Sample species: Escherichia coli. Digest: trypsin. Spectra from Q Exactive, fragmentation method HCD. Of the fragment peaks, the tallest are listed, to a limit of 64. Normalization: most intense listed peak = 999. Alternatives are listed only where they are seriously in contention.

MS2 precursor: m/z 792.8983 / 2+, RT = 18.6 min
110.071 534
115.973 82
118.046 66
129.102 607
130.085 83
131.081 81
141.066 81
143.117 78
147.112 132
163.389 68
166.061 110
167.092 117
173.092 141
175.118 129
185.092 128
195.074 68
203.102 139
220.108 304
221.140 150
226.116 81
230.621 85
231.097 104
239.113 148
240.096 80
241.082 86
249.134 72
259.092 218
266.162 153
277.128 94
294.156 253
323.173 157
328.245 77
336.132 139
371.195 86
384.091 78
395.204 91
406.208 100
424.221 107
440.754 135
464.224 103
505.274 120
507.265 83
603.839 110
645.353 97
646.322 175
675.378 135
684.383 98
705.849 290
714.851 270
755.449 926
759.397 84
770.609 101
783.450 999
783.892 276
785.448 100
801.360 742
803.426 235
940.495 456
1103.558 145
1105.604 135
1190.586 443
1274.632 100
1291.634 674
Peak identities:
1291.63: y12
129.10: a1
110.07: imm H
940.50: y9
1190.59: y11
705.85: b13++
783.89: parent-H2O++
714.85: y13++
294.16: b2
803.43: y8
646.32: y12++
266.16: a2
239.11: internal-HT
1103.56: y10
173.09: internal-TA
675.38: y7
175.12: y1
505.27: y5
464.22: b4-H2O
395.20: b3
Assignment: (cam)-VHTSYHQAVTATGR [0.80]
Neutral mass: 1583.782 Da